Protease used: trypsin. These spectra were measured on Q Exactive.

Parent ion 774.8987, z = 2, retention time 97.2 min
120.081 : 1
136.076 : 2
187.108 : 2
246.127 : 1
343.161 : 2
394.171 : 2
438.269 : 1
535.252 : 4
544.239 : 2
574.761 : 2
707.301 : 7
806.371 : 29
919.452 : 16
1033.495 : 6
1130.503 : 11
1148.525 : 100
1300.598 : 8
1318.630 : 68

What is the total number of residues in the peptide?
It has 13 residues.

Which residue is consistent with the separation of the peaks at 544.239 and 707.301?
A residue mass of 163.063, that of tyrosine (Y), matches the observed gap of 163.062.

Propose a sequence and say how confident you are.
1. EREEYVLNDIGVI (confidence 99%)

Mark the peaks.
136.076 Imm-Y, 343.161 LND internal, 544.239 b4+, 574.761 b9++, 707.301 b5+, 806.371 b6+, 919.452 b7+, 1033.495 b8+, 1130.503 b9-H2O+, 1148.525 b9+, 1318.630 b11+

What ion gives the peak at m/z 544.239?
The ion at m/z 544.239 is b4+, corresponding to the first 4 residues (EREE), charge 1+.

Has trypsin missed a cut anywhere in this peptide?
The peptide has 1, after R2.